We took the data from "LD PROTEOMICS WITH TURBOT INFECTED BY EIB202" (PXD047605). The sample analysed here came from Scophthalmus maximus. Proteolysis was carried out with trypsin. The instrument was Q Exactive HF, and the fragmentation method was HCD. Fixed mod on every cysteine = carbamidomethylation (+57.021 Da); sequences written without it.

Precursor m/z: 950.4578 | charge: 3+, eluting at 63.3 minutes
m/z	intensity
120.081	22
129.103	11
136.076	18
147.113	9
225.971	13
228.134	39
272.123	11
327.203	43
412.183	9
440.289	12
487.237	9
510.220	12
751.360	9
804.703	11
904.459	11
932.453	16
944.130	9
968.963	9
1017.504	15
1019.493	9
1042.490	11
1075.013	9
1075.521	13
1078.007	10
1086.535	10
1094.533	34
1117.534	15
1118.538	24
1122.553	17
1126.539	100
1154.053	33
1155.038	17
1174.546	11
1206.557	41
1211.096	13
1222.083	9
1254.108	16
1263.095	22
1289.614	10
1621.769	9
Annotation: y8 = 904.459, y9 = 1019.493, y16^2+ = 932.453, y18^2+ = 1017.504, y19^2+ = 1075.013, y20^2+ = 1118.538, y21^2+ = 1154.053, y23^2+ = 1254.108, y24^2+ = 1289.614, b3 = 272.123, y20-CH4SO^2+ = 1086.535, b5-H2O = 412.183, Imm-F = 120.081, y19^2+ isotope = 1075.521
Sequence: EAAASLASDGLTAM[+15.9949]FHQLDIN[+0.9840]DLSSVR (confidence 75%)
Measured neutral mass: 2848.352 Da